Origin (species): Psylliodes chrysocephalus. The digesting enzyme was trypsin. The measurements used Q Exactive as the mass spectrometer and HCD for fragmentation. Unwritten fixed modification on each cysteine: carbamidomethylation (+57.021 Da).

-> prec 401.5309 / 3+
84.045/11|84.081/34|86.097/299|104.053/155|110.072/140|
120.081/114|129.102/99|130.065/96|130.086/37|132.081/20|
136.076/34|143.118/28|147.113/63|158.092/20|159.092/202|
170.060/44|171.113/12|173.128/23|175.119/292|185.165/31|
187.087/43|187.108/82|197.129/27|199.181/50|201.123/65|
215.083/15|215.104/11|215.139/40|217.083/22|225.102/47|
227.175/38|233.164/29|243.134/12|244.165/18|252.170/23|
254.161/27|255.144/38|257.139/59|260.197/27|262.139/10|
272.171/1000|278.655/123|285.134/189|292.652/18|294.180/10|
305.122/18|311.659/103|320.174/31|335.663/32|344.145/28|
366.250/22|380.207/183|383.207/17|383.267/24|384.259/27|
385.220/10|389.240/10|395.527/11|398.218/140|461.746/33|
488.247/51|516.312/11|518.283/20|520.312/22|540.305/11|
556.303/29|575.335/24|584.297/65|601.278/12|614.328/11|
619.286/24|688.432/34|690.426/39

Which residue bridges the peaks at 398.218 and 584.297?
The spacing comes out at 186.079. That corresponds to tryptophan (W), residue mass 186.079.

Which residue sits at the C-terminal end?
The residue is arginine (R).

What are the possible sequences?
HFLWMTDPR (confident, 99%)

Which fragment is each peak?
[(86.10, "L/I immonium"), (104.05, "M immonium"), (110.07, "H immonium"), (120.08, "F immonium"), (158.09, "y1-NH3"), (159.09, "W immonium"), (175.12, "y1"), (217.08, "internal-TD"), (254.16, "y2-H2O"), (255.14, "y2-NH3"), (257.14, "a2"), (272.17, "y2"), (285.13, "b2"), (292.65, "b4++"), (380.21, "b3-H2O"), (395.53, "precursor-H2O+++"), (398.22, "b3"), (488.25, "y4"), (556.30, "a4"), (584.30, "b4"), (601.28, "y5-H2O"), (619.29, "y5")]

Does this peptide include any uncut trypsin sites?
Missed sites: 0.

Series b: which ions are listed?
b2, b3 and b4.

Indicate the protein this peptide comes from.
Sidoreflexin (PSYICH_LOCUS7714, A0A9P0CYQ5), residues 23 to 31.